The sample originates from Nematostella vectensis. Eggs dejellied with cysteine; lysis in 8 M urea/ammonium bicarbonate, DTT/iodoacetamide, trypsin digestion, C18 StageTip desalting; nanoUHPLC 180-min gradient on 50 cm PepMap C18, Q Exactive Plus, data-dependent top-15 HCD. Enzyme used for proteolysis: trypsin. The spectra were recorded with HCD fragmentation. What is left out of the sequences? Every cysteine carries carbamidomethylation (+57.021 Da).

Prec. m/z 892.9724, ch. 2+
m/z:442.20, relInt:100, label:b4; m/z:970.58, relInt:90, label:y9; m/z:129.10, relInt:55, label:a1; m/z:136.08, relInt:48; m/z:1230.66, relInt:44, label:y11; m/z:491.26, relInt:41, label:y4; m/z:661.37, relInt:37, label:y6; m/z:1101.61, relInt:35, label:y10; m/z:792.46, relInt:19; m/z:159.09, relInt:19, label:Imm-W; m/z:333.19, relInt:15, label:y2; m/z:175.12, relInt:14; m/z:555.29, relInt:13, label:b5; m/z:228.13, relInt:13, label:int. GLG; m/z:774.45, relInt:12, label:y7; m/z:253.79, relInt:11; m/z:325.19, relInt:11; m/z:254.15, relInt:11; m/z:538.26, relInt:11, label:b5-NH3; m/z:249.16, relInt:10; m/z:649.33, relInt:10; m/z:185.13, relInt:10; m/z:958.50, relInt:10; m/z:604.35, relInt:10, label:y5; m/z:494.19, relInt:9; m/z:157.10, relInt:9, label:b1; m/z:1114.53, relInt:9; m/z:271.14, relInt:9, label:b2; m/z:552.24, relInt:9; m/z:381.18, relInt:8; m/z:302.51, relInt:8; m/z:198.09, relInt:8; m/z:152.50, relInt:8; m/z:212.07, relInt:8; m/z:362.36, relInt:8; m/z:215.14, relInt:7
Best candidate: [Carbamyl]-LNNGLEMPVLGLGTWK
Reliability: leaning
Also possible: none close
Precursor neutral mass: 1783.930 Da